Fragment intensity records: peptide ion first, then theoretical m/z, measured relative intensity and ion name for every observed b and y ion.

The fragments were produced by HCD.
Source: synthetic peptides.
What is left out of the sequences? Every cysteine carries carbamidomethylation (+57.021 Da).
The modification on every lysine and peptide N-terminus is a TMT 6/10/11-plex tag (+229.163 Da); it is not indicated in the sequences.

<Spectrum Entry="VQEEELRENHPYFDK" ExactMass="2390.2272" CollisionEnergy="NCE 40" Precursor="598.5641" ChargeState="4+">
<mz>329.239 376.276 449.747 457.297 491.303 498.590 516.610 557.309 586.340 621.830 638.371 678.852 715.382 717.870 747.381 774.412 801.434 844.425 877.439 898.487 957.509 1242.653 1356.696</mz>
<intensity>0.160 0.670 0.080 0.120 0.460 0.030 0.010 0.080 0.130 0.100 1.000 0.700 0.120 0.050 0.480 0.030 0.480 0.200 0.010 0.140 0.050 0.010 0.070</intensity>
<annotation>"b1+" "y1+" "y5++" "b2+" "y2+" "b10+++" "y10+++" "b7++" "b3+" "b8++" "y3+" "b9++" "b4+" "y9++" "b10++" "y10++" "y4+" "b5+" "b12++" "y5+" "b6+" "b8+" "b9+"</annotation>
</Spectrum>

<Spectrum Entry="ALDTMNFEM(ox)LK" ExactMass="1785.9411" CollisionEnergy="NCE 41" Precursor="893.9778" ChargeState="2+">
<mz>301.207 376.276 414.291 489.360 529.318 630.366 636.395 761.406 875.449 1022.518 1151.560</mz>
<intensity>0.640 0.480 0.250 0.220 1.000 0.330 0.020 0.190 0.330 0.130 0.140</intensity>
<annotation>"b1+" "y1+" "b2+" "y2+" "b3+" "b4+" "y3+" "b5+" "b6+" "b7+" "b8+"</annotation>
</Spectrum>

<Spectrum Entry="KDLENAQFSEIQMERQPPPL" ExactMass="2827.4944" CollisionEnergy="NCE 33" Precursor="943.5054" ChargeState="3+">
<mz>229.155 294.218 326.207 351.731 408.273 423.260 472.794 529.816 565.335 587.428 629.364 702.455 702.898 707.420 746.414 786.398 810.935 815.539 836.462 867.477 931.507 967.503 997.027 1058.625 1061.548 1095.562 1121.544 1129.662 1139.599 1203.628 1208.646 1252.154 1257.720 1337.688 1424.720 1571.789 1620.863</mz>
<intensity>0.316 0.018 0.754 0.474 0.070 0.842 0.228 0.421 0.456 0.053 1.000 0.158 0.386 0.140 0.246 0.035 0.509 0.035 0.193 0.193 0.123 0.211 0.035 0.105 0.035 0.228 0.018 0.088 0.123 0.246 0.140 0.035 0.070 0.123 0.105 0.053 0.018</intensity>
<annotation>"y2+" "b1++" "y3+" "b2++" "b3++" "y4+" "b4++" "b5++" "b6++" "b1+" "b7++" "b2+" "b8++" "y6+" "b9++" "y13++" "b10++" "b3+" "y7+" "b11++" "b12++" "y8+" "b13++" "b5+" "b14++" "y9+" "y19++" "b6+" "b15++" "b16++" "y10+" "b17++" "b7+" "y11+" "y12+" "y13+" "b10+"</annotation>
</Spectrum>